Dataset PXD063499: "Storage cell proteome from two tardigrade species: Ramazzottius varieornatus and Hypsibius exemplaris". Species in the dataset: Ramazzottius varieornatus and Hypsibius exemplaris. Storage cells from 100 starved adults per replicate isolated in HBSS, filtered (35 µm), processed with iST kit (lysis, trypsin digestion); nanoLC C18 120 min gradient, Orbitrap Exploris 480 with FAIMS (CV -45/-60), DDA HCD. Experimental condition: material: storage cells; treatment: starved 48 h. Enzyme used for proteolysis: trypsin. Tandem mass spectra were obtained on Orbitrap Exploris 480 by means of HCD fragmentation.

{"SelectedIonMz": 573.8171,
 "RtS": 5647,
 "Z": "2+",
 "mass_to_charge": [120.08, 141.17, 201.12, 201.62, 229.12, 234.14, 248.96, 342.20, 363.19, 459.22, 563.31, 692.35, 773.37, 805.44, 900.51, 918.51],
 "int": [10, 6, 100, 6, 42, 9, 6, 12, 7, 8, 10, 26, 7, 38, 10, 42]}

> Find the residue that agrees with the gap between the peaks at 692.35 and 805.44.
Peak-to-peak difference 113.09; matches leucine or isoleucine (L/I), residue mass 113.08.

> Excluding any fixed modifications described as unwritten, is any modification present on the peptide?
No modification to report.

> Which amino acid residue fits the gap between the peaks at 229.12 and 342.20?
The gap comes to 113.08. The residue that fits is leucine or isoleucine (L/I), residue mass 113.08.

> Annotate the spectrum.
y2 234.14, y3 363.19, y5 563.31, y6 692.35, y7 805.44, y8 918.51, b2 229.12, b3 342.20, y8-H2O 900.51, a2 201.12

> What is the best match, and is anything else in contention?
DILLESLESK
Assignment confidence: very high, 99%
Next best: none close

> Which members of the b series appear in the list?
b2 and b3.

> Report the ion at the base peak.
mz=201.12; ion=a2; description=the first 2 residues (DI), charge 1+, minus CO